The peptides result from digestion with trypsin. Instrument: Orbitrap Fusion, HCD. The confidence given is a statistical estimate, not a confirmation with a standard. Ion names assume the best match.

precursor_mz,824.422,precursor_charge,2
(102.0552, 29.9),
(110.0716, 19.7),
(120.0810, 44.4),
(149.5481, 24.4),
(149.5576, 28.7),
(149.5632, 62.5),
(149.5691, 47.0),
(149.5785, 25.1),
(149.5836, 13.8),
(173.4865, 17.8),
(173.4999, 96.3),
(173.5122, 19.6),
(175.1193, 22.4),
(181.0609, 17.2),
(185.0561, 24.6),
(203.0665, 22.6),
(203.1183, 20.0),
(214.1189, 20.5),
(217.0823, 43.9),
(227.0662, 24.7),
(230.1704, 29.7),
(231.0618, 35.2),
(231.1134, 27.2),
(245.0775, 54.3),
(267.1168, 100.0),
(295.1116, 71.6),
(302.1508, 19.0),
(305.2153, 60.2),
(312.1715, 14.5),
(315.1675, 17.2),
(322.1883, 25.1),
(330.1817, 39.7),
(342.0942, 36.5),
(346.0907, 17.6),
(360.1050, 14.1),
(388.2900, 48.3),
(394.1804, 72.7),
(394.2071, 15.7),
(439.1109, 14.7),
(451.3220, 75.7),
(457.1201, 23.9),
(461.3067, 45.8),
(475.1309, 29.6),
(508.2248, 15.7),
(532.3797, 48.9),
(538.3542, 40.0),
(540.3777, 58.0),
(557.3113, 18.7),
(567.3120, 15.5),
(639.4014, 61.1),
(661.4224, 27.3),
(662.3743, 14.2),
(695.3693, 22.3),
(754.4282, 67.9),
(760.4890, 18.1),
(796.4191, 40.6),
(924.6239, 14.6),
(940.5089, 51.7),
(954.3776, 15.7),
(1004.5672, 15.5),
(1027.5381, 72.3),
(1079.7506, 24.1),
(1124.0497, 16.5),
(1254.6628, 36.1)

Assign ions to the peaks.
a2 (267.1168), y1 (451.3220), b3 (394.1804), y6 (1027.5381), b2 (295.1116), y4 (754.4282), y3 (639.4014), tag ion (305.2153), y5 (940.5089), immonium F (120.0810), y2 (538.3542), b3-64 (330.1817), y9 (1254.6628), b2-64 (231.1134), int VGG (214.1189), b6-64 (557.3113), int GGLS (315.1675), b5 (508.2248)

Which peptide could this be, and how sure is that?
- M[+15.9949]FVGGLSWDTSK[+304.2071], 0.99